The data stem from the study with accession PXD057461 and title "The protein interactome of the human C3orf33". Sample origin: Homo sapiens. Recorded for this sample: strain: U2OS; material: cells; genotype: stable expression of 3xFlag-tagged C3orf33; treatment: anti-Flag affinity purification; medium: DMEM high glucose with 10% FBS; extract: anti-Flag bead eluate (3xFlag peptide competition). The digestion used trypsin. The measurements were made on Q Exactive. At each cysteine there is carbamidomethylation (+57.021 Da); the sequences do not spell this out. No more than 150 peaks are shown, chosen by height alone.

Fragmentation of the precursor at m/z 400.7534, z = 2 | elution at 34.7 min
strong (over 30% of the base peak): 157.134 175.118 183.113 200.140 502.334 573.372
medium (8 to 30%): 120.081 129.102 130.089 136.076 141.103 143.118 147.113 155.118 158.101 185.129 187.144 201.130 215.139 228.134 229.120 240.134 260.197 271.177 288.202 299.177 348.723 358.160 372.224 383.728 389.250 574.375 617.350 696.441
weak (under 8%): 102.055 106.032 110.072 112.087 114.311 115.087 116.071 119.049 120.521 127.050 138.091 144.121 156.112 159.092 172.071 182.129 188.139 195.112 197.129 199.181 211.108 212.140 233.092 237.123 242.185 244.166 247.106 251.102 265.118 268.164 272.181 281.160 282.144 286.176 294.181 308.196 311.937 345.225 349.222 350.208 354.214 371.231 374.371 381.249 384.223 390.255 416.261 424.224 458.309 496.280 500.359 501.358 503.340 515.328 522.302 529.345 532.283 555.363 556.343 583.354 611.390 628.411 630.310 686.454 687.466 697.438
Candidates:
- NLAITLR [confident, 99%]
Mods: none
Elemental formula: C35H65N11O10
Precursor mass error: +0.8 ppm
Explained intensity: 52%
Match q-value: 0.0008
Peak identities: y(1) = 175.118; y(2) = 288.202; y(3) = 389.250; y(4) = 502.334; y(5) = 573.372; y(6) = 686.454; b(2) = 228.134; y(3)-NH3 = 372.224; y(5)-H2O = 555.363; y(5)-NH3 = 556.343; b(2)-NH3 = 211.108; b(3)-H2O = 281.160; b(3)-NH3 = 282.144; b(5)-NH3 = 496.280; a(2) = 200.140; a(3) = 271.177; int. LA-CO = 157.134; int. LA = 185.129; int. IT-CO = 187.144; int. IT-H2O = 197.129; int. IT = 215.139; int. AIT-H2O = 268.164; int. AIT = 286.176; imm(R-NH3) = 112.087; a(3) iso1 = 272.181; y(3) iso1 = 390.255; y(4) iso1 = 503.340; y(5) iso1 = 574.375